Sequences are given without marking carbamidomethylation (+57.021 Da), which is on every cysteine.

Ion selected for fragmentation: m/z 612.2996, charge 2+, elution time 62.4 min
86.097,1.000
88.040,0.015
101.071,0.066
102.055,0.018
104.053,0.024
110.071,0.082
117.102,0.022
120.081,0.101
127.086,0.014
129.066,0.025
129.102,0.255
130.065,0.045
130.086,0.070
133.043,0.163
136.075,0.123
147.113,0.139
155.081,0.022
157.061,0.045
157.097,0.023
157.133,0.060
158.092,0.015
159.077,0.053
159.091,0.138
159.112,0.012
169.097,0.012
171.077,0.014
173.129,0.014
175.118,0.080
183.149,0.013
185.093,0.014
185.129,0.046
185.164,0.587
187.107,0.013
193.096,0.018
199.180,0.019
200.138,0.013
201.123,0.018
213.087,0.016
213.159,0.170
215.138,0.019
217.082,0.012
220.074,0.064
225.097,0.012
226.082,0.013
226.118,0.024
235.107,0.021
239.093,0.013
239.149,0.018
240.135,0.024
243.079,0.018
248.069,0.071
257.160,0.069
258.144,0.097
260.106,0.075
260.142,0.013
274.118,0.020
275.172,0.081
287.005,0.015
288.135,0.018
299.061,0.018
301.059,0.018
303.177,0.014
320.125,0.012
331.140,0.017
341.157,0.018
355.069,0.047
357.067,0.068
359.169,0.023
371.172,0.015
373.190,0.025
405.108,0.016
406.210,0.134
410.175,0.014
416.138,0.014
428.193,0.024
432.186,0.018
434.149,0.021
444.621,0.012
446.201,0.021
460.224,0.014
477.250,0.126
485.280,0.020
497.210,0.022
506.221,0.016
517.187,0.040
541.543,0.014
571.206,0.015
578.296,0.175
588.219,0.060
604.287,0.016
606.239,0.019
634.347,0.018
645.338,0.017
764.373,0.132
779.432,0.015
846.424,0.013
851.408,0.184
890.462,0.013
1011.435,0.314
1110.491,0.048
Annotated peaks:
* 147.113 = y1
* 275.172 = y2
* 406.210 = y3
* 477.250 = y4
* 578.296 = y5
* 764.373 = y6
* 851.408 = y7
* 1011.435 = y8
* 506.221 = y8++
* 1110.491 = y9
* 213.159 = b2
* 373.190 = b3
* 460.224 = b4
* 129.102 = y1-H2O
* 130.086 = y1-NH3
* 257.160 = y2-H2O
* 258.144 = y2-NH3
* 497.210 = y8-H2O++
* 185.164 = a2
* 220.074 = internal-CS-CO
* 248.069 = internal-CS
* 260.106 = internal-VC
* 274.118 = internal-SW
* 288.135 = internal-WT
* 359.169 = internal-WTA
* 416.138 = internal-CSW-H2O
* 434.149 = internal-CSW
* 446.201 = internal-SWTA
* 86.097 = immonium L/I
* 101.071 = immonium Q
* 104.053 = immonium M
* 133.043 = immonium C(cam)
* 159.091 = immonium W
Sequences that fit:
- IVCSWTAMQK: firm, 99%
Molecular formula: C53H86N14O15S2 | Monoisotopic mass: 1222.5839 Da | Cleavages seen: 9 of 9 | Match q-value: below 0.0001 | Neutral mass: 1222.585 Da

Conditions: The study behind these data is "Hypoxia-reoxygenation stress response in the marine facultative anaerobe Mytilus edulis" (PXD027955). Biological source: Mytilus edulis. Sample conditions: material: digestive gland mitochondria; extract: phosphoprotein enrichment; treatment: hypoxia-reoxygenation (10 min anoxia, 15 min reoxygenation). The proteins had been digested by trypsin. For these measurements the instrument was Q Exactive.